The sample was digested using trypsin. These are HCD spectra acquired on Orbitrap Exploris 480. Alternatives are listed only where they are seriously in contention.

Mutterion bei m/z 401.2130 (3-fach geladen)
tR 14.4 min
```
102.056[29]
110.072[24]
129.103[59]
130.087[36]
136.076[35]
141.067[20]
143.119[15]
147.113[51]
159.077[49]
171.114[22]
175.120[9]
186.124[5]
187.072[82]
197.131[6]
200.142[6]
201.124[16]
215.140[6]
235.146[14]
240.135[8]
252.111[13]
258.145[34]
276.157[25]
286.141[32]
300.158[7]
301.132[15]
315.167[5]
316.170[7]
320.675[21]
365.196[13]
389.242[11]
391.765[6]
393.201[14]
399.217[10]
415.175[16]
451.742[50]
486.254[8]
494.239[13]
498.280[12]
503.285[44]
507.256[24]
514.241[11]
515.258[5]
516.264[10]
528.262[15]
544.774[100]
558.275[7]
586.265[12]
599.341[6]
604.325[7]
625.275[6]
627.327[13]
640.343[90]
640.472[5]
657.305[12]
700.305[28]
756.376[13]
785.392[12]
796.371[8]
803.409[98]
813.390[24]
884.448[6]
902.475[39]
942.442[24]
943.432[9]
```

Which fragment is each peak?
  147.113 y1
  276.157 y2
  389.242 y3
  503.285 y4
  640.343 y5
  320.675 y5++
  803.409 y6
  902.475 y7
  451.742 y7++
  516.264 y8++
  544.774 y9++
  171.114 b2
  300.158 b3
  813.390 b7
  528.262 b9++
  129.103 y1-H2O
  130.087 y1-NH3
  258.145 y2-H2O
  486.254 y4-NH3
  785.392 y6-H2O
  393.201 y6-H2O++
  507.256 y8-H2O++
  796.371 b7-NH3
  143.119 a2
  159.077 int(GE-CO)
  187.072 int(GE)
  252.111 int(HN)
  286.141 int(GEV)
  301.132 int(YH)
  365.196 int(HNI)
  415.175 int(YHN)
  494.239 int(HNIE)
  514.241 int(VYHN)
  102.056 Imm-E
  110.072 Imm-H
  136.076 Imm-Y

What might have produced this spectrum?
LGEVYHNIEK, 0.99